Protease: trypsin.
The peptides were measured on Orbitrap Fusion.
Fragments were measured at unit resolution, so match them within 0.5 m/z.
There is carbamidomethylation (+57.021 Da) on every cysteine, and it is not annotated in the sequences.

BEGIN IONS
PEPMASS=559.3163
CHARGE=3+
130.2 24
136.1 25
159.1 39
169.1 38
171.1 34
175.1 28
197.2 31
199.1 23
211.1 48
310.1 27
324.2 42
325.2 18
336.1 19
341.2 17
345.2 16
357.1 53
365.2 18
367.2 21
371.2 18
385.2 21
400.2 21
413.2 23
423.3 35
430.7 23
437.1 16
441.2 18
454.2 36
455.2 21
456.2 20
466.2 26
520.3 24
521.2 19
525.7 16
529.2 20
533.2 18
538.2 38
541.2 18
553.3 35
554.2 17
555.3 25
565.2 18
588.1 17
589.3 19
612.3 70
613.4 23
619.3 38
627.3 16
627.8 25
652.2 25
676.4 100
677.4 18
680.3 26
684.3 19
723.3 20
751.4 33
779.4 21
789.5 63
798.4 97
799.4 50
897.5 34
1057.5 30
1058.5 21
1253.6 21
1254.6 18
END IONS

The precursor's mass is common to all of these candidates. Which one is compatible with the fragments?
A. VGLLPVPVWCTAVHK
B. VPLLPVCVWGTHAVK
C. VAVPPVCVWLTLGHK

VPLLPVCVWGTHAVK, option B.

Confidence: 99%
Explained peaks: y4 at 454.2; y5 at 555.3; y6 at 612.3; y7 at 798.4; y7²⁺ at 400.2; y8 at 897.5; y9 at 1057.5; y9²⁺ at 529.2; y11 at 1253.6; y11²⁺ at 627.8; y12²⁺ at 684.3; b2 at 197.2; b3 at 310.1; b4 at 423.3; b6 at 619.3; b7 at 779.4; b12²⁺ at 680.3; y5-NH3 at 538.2; b8-H2O²⁺ at 430.7; a2 at 169.1; b5 or y9-H2O²⁺ at 520.3; p-H2O³⁺ at 553.3; imm(W) at 159.1; y6 M+1 at 613.4; y7 M+1 at 799.4; y9 M+1 at 1058.5; y11 M+1 at 1254.6